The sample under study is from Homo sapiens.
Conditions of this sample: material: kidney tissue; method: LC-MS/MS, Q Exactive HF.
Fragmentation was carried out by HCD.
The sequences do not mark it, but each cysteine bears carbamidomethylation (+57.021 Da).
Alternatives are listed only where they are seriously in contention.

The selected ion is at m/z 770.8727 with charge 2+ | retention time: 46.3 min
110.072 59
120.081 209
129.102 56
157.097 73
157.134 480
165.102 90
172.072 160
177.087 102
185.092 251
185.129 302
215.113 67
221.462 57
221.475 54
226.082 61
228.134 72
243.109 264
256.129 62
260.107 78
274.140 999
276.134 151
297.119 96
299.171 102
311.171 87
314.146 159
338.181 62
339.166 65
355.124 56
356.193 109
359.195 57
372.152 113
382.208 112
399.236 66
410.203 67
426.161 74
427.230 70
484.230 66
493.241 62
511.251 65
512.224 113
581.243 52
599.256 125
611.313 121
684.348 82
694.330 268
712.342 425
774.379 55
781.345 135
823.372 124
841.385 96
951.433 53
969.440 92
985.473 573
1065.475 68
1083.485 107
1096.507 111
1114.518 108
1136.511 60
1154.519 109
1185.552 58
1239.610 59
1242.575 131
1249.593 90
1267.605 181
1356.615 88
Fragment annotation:
274.14 y3
985.47 y9
157.13 a2
712.34 internal PNYHSL
185.13 b2
243.11 internal NGA
185.09 internal PS
1267.61 b12
172.07 internal NG
1242.58 y12
599.26 internal PNYHS
611.31 y6
372.15 internal NGAE
512.22 internal PNYH
1096.51 y10-H2O
356.19 b4
1154.52 b11
1114.52 y10
177.09 y2
299.17 b3
1249.59 b12-H2O
1356.62 y13
157.10 internal PS-CO
228.13 internal LN
427.23 b5
410.20 b5-NH3
399.24 a5
339.17 b4-NH3
493.24 y9^2+
338.18 b4-H2O
256.13 y3-H2O
1136.51 b11-H2O
110.07 imm(H)
1239.61 a12
1185.55 y11
774.38 y7
Best match: ALNGAEPNYHSLPSA 99%
Mods: none; Theoretical neutral mass: 1539.7318 Da; Backbone bonds with an ion: 10 of 14; Neutral mass: 1539.731 Da; Stretches of unproven order: A1-L2, P7-N8, H10-S11, S14-A15